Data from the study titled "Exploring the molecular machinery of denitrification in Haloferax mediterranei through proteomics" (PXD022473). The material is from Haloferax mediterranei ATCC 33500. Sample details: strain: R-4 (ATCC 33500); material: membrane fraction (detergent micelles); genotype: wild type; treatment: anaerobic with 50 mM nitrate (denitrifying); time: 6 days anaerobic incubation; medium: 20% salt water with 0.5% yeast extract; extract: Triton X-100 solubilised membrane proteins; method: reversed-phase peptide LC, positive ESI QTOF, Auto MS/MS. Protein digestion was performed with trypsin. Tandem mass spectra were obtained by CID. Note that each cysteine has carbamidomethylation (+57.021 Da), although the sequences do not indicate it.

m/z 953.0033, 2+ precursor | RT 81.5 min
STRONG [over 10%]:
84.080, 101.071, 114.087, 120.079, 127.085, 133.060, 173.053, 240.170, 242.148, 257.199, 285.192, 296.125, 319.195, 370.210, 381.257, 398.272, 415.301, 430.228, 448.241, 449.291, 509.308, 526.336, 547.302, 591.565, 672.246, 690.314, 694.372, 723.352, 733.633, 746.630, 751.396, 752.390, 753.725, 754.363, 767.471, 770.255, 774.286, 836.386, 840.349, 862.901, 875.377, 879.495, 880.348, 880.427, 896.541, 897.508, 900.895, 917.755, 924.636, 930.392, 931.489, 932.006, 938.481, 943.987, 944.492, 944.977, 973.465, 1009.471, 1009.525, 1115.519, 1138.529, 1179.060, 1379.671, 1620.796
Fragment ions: 84.080 [K-NH3 immonium]; 101.071 [Q immonium]; 120.079 [F immonium]; 242.148 [LQ internal]; 257.199 [a2]; 285.192 [b2]; 319.195 [y3]; 381.257 [b3-NH3]; 398.272 [b3]; 430.228 [y4-H2O]; 448.241 [y4]; 509.308 [b4-NH3]; 526.336 [b4]; 547.302 [y5]; 694.372 [y6]; 751.396 [y7]; 754.363 [y13²⁺]; 767.471 [b6]; 879.495 [b7-NH3]; 880.427 [y8]; 943.987 [p-H2O²⁺]; 944.492 [p-NH3²⁺]; 1009.471 [y9]; 1138.529 [y10]; 1379.671 [y12]; 1620.796 [y14]
Possible sequences: {"K(+43.01)LLQQLEEEGFVETAK": "85%"}
Modifications: carbamylation on K1 | Formula: C84H137N21O29 | Precursor mass error: +1.5 ppm | Bonds covered: 11 of 15 | Organism: Haloferax mediterranei | Measured neutral mass: 1903.992 Da